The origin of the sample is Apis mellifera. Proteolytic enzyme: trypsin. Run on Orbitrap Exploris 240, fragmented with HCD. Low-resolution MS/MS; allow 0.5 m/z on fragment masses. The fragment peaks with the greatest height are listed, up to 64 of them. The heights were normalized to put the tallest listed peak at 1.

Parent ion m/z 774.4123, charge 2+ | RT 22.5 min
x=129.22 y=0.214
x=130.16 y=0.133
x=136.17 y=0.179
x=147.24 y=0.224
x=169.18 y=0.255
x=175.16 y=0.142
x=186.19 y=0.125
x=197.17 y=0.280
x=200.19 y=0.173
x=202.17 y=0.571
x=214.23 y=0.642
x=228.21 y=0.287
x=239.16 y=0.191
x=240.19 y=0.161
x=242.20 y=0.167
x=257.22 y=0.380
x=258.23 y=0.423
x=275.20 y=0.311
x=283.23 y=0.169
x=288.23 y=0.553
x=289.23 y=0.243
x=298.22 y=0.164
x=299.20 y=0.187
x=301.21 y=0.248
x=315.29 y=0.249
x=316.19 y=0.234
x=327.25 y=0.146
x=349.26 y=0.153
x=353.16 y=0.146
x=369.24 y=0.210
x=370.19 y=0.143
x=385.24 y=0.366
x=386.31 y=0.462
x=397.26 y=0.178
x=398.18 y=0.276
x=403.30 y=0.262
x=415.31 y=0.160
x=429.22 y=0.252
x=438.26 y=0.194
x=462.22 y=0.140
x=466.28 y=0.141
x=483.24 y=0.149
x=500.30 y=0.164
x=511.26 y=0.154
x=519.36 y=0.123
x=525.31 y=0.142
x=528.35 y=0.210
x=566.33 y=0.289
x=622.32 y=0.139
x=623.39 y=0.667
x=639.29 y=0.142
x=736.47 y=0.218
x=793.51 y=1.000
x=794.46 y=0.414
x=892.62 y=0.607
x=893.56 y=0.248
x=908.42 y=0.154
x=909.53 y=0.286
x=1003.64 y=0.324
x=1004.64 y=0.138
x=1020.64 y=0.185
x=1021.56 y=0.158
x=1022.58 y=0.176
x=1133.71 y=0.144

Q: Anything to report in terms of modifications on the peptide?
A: Modifications to report: none.

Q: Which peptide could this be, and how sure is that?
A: VNSNLQVGLGYQQK (confident)

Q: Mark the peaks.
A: 136.17 -> Imm-Y | 147.24 -> y1 | 186.19 -> a2 | 197.17 -> b2-NH3 | 214.23 -> b2 | 257.22 -> y2-H2O | 258.23 -> y2-NH3 | 275.20 -> y2 | 283.23 -> b3-H2O | 301.21 -> b3 | 385.24 -> y3-H2O | 386.31 -> y3-NH3 | 397.26 -> b4-H2O | 398.18 -> b4-NH3 | 403.30 -> y3 | 415.31 -> b4 | 500.30 -> a5 | 511.26 -> b5-NH3 | 528.35 -> b5 | 566.33 -> y4 | 623.39 -> y5 | 639.29 -> b6-NH3 | 736.47 -> y6 | 793.51 -> y7 | 794.46 -> y7 iso1 | 892.62 -> y8 | 893.56 -> y8 iso1 | 1020.64 -> y9 | 1133.71 -> y10

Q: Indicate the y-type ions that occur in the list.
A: y1, y2, y3, y4, y5, y6, y7, y8, y9 and y10.

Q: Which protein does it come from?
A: Voltage-dependent anion-selective channel (551325, A0A7M7TFT7), residues 237 to 250.

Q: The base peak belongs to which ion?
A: The ion y7 accounts for m/z 793.51: the last 7 residues (GLGYQQK), charge 1+.